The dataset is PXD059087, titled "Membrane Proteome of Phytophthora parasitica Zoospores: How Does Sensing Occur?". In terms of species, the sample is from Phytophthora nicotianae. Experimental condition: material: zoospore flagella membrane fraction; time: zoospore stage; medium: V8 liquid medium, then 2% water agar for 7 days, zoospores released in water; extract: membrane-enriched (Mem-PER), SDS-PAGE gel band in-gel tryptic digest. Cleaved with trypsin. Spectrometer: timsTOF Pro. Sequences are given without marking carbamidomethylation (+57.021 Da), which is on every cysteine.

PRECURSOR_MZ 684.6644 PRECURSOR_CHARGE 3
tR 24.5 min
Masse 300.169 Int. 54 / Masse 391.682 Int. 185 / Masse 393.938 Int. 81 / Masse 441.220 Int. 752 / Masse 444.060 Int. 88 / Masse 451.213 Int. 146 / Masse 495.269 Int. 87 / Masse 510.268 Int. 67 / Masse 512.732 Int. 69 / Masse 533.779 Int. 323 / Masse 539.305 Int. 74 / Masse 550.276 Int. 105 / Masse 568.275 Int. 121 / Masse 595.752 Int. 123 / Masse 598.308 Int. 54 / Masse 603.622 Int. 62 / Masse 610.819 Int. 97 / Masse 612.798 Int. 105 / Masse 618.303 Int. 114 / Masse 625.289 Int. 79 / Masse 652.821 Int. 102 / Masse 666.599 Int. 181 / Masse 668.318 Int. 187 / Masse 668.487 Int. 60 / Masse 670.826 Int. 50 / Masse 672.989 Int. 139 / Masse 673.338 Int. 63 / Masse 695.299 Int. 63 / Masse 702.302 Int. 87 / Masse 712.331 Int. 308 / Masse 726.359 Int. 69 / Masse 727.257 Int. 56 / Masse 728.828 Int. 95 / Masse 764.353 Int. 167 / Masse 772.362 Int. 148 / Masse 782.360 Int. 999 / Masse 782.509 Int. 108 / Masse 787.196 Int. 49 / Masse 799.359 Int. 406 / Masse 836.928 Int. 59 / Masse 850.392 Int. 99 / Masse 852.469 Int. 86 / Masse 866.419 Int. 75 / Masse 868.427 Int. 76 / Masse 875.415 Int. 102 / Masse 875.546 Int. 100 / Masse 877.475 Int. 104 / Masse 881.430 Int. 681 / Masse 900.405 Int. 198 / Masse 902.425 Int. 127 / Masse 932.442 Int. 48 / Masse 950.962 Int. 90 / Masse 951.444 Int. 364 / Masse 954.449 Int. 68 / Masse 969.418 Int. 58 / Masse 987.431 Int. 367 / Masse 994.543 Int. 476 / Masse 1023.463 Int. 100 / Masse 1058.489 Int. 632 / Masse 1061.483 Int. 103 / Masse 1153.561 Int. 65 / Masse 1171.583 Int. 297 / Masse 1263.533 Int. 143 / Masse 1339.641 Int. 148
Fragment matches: 391.682 b7^2+, 441.220 b8^2+, 510.268 y4, 568.275 b11-17^2+, 618.303 b12-18^2+, 625.289 y5, 668.318 b6, 670.826 b13^2+, 695.299 y6-17, 712.331 y6, 764.353 b7-18, 782.360 b7, 799.359 y7, 875.415 y17-18^2+, 881.430 b8, 900.405 y8, 969.418 y9-18, 987.431 y9, 1058.489 y10, 1153.561 y11-18
Best candidate: FHPTANNVLASTSSDFSTR
Probability: 0.99
Modifications: none
Precursor error: +0.3 ppm
Explained intensity: 52%
Measured neutral mass: 2050.971 Da
Residues the ladder does not order: F1-N6, F16-R19